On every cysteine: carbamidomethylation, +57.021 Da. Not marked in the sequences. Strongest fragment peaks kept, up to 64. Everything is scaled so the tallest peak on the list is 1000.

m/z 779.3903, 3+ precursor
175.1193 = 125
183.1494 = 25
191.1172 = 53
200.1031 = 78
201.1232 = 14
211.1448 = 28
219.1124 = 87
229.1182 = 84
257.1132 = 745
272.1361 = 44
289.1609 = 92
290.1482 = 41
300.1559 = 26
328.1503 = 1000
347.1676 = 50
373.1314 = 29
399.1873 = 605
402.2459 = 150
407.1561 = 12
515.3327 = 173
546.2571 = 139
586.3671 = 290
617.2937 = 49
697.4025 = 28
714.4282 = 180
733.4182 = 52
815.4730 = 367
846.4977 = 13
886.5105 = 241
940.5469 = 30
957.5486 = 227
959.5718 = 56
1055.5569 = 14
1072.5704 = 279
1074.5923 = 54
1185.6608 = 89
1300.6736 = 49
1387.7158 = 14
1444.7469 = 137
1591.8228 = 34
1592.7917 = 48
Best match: (+27.99)-EVAAFAQFGSDLDAATQALLNR [fairly high, 90%]
Mods: formylation on the N-terminus | Monoisotopic mass: 2335.1444 Da | Matched intensity: 93% | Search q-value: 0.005 | Neutral mass: 2335.149 Da
What each peak is:
175.1193 y_1
191.1172 int AF-CO
200.1031 int AQ
219.1124 int AF
229.1182 a_2
257.1132 b_2
272.1361 y_2-NH3
289.1609 y_2
290.1482 int AAF
300.1559 a_3
328.1503 b_3
399.1873 b_4
402.2459 y_3
407.1561 int FGSD
515.3327 y_4
546.2571 b_5
586.3671 y_5
617.2937 b_6
697.4025 y_6-NH3
714.4282 y_6
815.4730 y_7
886.5105 y_8
957.5486 y_9
1055.5569 y_10-NH3
1072.5704 y_10
1185.6608 y_11
1300.6736 y_12
1387.7158 y_13
1444.7469 y_14
1591.8228 y_15

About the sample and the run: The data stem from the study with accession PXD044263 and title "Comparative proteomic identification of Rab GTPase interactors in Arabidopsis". The biological source of the sample is Arabidopsis thaliana. Protein digestion was performed with trypsin. The data come from Q Exactive.